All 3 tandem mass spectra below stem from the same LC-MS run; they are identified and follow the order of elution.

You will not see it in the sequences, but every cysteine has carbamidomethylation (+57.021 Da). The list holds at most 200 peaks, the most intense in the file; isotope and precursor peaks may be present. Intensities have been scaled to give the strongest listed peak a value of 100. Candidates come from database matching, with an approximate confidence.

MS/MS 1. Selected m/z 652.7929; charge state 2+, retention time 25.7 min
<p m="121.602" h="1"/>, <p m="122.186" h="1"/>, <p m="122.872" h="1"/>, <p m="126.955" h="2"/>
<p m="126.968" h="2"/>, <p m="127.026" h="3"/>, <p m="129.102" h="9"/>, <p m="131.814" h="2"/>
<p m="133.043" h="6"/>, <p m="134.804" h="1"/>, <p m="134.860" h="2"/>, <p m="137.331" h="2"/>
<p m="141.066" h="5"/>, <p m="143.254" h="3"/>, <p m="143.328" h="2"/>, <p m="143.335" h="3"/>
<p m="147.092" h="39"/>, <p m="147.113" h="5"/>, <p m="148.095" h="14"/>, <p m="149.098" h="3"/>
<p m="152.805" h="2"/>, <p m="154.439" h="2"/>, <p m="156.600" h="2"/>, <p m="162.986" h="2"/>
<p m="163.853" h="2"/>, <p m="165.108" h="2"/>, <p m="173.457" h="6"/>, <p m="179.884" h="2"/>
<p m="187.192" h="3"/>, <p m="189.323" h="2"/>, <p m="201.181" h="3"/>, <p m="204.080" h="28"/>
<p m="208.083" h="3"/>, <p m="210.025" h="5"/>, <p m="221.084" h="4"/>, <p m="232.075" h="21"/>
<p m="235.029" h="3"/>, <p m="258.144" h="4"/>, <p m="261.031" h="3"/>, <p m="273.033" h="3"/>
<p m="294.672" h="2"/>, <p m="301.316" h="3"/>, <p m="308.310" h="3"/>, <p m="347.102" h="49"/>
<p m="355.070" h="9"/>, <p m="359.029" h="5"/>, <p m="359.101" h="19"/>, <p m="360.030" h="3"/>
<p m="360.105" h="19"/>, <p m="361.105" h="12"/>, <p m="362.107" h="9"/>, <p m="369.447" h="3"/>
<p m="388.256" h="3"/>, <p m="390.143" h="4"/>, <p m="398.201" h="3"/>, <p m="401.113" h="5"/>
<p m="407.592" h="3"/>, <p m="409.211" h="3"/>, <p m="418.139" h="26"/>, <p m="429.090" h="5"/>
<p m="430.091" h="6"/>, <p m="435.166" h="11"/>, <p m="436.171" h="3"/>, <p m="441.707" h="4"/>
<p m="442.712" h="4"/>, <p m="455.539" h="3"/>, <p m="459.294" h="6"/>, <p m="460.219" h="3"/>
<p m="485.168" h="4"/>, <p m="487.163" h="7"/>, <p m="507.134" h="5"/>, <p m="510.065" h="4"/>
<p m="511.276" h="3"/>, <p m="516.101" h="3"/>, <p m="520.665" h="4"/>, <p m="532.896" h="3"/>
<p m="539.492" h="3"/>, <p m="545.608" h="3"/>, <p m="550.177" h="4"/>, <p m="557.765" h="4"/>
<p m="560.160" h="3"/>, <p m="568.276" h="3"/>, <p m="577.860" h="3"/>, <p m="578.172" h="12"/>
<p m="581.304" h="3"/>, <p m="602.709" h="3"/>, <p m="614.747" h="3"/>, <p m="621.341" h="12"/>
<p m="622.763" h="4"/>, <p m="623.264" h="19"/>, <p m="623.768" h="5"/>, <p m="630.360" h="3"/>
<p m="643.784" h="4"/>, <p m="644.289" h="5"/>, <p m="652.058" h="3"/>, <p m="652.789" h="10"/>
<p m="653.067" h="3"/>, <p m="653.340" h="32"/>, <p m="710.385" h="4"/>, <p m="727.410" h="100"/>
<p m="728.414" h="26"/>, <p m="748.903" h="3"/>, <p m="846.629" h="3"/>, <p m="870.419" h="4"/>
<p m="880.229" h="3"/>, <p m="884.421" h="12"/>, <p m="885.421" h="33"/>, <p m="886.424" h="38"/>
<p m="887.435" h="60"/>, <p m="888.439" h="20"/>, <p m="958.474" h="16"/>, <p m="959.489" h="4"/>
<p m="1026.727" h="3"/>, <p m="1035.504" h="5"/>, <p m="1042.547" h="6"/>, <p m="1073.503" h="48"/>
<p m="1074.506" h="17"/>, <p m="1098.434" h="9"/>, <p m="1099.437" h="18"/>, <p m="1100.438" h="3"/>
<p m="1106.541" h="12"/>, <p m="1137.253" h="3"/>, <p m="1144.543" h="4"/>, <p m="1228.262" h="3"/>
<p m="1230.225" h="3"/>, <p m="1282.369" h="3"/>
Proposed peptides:
  CADACPGNALQK, 0.99
PTMs: only the fixed ones
Monoisotopic mass: 1303.5649 Da
Error: +4.9 ppm
Explained intensity: 47%
Cleavages seen: 9 of 11
Order not shown by the fragments: G7-N8, L10-Q11
Interpreted peaks: y1 = 147.113, y3 = 388.256, y4 = 459.294, y6 = 630.360, y7 = 727.410, y8 = 887.435, y9 = 958.474, y10 = 1073.503, y11 = 1144.543, b2 = 232.075, b3 = 347.102, b4 = 418.139, b5 = 578.172, y1-18 = 129.102, y2-17 = 258.144, y7-17 = 710.385, y8-17 = 870.419, b5-18 = 560.160, a1 = 133.043, a2 = 204.080, a4 = 390.143, a5 = 550.177, precursor-18^2 = 643.784, precursor^2 = 652.789, PGNALQ internal = 581.304, precursor-18^2 iso1 = 644.289, y7 iso1 = 728.414, y8 iso1 = 888.439, y10 iso1 = 1074.506

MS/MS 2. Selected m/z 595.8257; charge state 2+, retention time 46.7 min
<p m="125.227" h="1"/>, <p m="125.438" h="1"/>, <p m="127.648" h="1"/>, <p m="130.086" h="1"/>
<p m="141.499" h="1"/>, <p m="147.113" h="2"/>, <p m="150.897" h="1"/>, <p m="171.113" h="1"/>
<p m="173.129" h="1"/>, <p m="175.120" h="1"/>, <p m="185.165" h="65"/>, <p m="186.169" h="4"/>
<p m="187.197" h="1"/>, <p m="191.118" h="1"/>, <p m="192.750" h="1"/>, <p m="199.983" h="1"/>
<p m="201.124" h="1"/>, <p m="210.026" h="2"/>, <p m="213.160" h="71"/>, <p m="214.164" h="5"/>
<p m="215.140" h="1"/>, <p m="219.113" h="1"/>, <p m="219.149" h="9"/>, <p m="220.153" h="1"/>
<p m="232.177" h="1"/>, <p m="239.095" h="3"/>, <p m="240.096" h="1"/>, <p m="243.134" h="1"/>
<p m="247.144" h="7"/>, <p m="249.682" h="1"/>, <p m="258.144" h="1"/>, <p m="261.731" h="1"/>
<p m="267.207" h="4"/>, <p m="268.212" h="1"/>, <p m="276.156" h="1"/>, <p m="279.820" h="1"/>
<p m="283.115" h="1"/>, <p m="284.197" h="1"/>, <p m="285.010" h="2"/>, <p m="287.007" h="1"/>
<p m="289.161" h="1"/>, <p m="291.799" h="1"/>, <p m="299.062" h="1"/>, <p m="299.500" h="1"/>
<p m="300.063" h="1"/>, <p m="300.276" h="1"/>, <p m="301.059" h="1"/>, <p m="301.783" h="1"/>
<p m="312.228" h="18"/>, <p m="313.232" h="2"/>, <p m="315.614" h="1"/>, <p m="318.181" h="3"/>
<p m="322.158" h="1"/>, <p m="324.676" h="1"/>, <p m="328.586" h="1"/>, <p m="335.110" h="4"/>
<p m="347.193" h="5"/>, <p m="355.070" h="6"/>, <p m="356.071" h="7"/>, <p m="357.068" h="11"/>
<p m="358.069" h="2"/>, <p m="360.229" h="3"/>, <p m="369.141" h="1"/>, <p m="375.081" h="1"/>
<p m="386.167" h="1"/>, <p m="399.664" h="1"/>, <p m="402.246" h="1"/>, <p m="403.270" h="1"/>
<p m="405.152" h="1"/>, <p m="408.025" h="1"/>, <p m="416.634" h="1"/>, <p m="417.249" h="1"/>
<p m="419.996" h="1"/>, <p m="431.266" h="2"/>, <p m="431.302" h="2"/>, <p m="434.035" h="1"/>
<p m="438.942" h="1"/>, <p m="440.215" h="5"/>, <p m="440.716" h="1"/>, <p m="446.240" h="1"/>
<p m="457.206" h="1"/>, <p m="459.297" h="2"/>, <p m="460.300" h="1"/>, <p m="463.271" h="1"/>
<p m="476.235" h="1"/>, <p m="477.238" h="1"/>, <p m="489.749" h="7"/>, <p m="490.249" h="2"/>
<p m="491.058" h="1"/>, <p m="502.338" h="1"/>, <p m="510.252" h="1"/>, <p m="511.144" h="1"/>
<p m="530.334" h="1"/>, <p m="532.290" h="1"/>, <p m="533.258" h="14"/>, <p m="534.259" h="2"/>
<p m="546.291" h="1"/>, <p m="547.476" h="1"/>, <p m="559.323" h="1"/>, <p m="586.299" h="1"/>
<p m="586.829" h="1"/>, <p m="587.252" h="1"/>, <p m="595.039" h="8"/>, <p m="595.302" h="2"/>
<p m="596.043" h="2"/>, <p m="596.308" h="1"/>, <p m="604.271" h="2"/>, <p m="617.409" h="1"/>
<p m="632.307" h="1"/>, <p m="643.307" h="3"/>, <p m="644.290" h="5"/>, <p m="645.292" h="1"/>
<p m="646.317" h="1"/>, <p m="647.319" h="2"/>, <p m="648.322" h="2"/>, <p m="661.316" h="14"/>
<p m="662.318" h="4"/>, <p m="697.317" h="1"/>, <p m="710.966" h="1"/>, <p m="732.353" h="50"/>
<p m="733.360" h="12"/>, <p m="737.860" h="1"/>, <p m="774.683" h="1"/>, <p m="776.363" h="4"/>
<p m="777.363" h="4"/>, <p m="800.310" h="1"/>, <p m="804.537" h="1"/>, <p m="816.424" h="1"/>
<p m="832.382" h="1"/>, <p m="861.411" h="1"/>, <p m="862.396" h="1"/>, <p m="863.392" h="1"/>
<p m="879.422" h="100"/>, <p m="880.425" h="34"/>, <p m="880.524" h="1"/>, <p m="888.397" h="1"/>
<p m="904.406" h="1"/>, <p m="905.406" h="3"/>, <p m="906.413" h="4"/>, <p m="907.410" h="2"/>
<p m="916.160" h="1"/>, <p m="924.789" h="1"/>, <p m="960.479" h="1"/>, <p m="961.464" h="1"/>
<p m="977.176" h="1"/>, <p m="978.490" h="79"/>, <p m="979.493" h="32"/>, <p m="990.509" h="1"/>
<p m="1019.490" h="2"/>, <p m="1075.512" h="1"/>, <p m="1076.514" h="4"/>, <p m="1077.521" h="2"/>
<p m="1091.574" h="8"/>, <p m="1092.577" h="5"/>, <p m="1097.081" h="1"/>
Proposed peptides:
  VLVFAQGEAEK, 0.99
PTMs: none
Monoisotopic mass: 1189.6343 Da
Error: +2.1 ppm
Explained intensity: 80%
Cleavages seen: 10 of 10
Order not shown by the fragments: none
Interpreted peaks: y1 = 147.113, y2 = 276.156, y3 = 347.193, y4 = 476.235, y5 = 533.258, y6 = 661.316, y7 = 732.353, y8 = 879.422, y8^2 = 440.215, y9 = 978.490, y9^2 = 489.749, y10 = 1091.574, y10^2 = 546.291, b2 = 213.160, b3 = 312.228, b4 = 459.297, b5 = 530.334, y1-17 = 130.086, y2-18 = 258.144, y6-18 = 643.307, y6-17 = 644.290, y6-18^2 = 322.158, y8-18 = 861.411, y8-17 = 862.396, y9-18 = 960.479, y9-17 = 961.464, a2 = 185.165, a4 = 431.302, a5 = 502.338, FA-28 internal = 191.118, FA internal = 219.113, VF-28 internal = 219.149, VF internal = 247.144, VFA internal = 318.181, LVF internal = 360.229, AQGE internal = 386.167, LVFA internal = 431.266, VFAQ internal = 446.240, a2 iso1 = 186.169, b2 iso1 = 214.164, VF-28 internal iso1 = 220.153, b3 iso1 = 313.232, y8^2 iso1 = 440.716, b4 iso1 = 460.300, y4 iso1 = 477.238, y9^2 iso1 = 490.249, y5 iso1 = 534.259, y6-17 iso1 = 645.292, y6 iso1 = 662.318, y7 iso1 = 733.360, y8 iso1 = 880.425, y9 iso1 = 979.493, y10 iso1 = 1092.577
Likely interfering peptide: LGLEEDEINR (2+), giving b2 = 171.113, y1 = 175.120, b3 = 284.197, y2 = 289.161, y3 = 402.246, y5 = 646.317, y7 = 904.406

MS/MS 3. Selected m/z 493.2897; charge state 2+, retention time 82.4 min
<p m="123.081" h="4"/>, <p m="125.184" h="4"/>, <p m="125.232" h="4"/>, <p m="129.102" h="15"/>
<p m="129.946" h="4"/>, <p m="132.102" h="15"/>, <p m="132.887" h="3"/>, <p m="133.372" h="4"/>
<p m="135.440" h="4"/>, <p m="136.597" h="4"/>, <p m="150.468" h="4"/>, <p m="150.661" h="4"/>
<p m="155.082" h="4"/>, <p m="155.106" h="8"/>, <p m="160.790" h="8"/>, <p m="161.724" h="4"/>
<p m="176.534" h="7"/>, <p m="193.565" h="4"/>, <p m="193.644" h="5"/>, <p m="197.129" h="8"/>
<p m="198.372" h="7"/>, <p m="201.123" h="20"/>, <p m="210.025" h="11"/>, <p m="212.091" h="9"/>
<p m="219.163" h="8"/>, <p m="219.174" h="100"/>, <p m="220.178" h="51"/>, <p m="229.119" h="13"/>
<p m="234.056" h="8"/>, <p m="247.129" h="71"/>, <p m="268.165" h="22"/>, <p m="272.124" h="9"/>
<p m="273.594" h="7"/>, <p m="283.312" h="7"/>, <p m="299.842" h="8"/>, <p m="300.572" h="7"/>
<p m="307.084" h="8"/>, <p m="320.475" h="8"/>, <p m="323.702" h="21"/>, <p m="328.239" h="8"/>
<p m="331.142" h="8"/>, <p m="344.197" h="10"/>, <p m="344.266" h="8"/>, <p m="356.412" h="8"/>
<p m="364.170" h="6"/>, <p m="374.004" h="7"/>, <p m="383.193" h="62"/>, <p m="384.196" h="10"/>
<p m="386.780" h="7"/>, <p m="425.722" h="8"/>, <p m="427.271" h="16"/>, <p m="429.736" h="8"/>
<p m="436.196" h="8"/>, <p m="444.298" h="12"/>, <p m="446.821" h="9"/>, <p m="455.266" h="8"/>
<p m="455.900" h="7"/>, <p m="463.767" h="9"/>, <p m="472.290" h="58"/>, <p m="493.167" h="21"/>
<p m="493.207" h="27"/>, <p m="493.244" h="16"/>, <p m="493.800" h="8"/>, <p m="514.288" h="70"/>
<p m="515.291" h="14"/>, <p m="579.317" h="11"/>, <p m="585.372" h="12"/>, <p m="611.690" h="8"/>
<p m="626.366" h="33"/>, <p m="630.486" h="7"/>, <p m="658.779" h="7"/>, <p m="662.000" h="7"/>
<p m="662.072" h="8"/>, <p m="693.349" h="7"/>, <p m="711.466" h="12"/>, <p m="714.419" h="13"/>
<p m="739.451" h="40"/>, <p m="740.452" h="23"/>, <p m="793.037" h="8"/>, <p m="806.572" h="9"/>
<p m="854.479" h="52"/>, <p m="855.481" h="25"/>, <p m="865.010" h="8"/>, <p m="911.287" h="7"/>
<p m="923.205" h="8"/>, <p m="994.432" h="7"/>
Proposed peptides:
  KFPVPGIDI, 0.99
PTMs: none
Monoisotopic mass: 984.5644 Da
Error: +0.4 ppm
Explained intensity: 44%
Cleavages seen: 4 of 8
Order not shown by the fragments: K1-V4, P5-G6
Interpreted peaks: y1 = 132.102, y2 = 247.129, y5 = 514.288, b4 = 472.290, b6 = 626.366, b7 = 739.451, b8 = 854.479, y2-18 = 229.119, b4-17 = 455.266, a4 = 444.298, PGI internal = 268.165, FPV internal = 344.197, PGID internal = 383.193, PVPGID internal = 579.317, PGID internal iso1 = 384.196, y5 iso1 = 515.291, b7 iso1 = 740.452, b8 iso1 = 855.481

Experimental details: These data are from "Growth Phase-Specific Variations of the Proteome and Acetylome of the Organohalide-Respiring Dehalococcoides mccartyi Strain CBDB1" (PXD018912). Biological source: Dehalococcoides mccartyi CBDB1. Proteins were digested with trypsin.